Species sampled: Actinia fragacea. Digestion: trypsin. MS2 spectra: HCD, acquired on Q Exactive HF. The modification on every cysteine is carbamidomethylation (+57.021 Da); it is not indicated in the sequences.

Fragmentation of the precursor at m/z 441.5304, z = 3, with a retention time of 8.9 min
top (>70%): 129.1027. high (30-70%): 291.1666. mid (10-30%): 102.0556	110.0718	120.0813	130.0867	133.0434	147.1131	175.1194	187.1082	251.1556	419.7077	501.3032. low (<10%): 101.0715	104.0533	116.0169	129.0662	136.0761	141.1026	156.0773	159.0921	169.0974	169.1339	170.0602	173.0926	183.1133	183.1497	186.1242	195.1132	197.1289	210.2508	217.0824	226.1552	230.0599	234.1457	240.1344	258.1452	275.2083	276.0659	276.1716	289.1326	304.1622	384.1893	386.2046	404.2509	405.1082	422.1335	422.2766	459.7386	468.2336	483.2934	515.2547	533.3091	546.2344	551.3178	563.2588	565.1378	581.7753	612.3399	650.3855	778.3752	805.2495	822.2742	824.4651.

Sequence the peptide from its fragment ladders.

The precursor ion (m/z 441.5304, charge 3+) has a neutral mass of 1321.569 Da.

y series, reading in from the C-terminus, initial value water plus a proton (19.018):
y1 147.1131: +128.0953 = K
y2 234.1457: +87.0326 = S
y3 291.1666: +57.0209 = G
y4 404.2509: +113.0843 = L/I
y5 501.3032: +97.0523 = P
How far from the last y ion to MH+? 821.27 = an unread stretch

We read the b series from the N-terminus, starting from a proton (1.007):
b2 276.0659: +275.0586 = maybe C(+57.02) + D; order not shown
b3 405.1082: +129.0423 = E
b4 565.1378: +160.0296 = C(+57.02)
b6 822.2742: +257.1364 = maybe A + W, or E + K, or R + T; order not shown

These steps get as far as [275.0586 Da]EC[257.1364 Da]PLGSK, leaving the gaps open. I and L are not distinguished.

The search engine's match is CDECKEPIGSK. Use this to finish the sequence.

C[Carbamidomethyl]D accounts for the 275.0586 gap (calc. 275.058).
KE accounts for the 257.1364 gap (calc. 257.138).
The peptide's calculated mass is 1321.564 Da.

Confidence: high
Fragment annotation:
147.11	y1 +K
234.15	y2 +S
291.17	y3 +G
404.25	y4 +I
501.30	y5 +P
251.16	y5++
459.74	y8++ +CKE
581.78	y10++ +DE
276.07	b2 +CD
405.11	b3 +E
565.14	b4 +C
822.27	b6 +KE
129.10	y1-H2O
130.09	y1-NH3
483.29	y5-H2O
612.34	y6-H2O
515.25	y9-H2O++
805.25	b6-NH3
133.04	a1
240.13	int IGS-H2O
258.15	int IGS
102.06	immonium E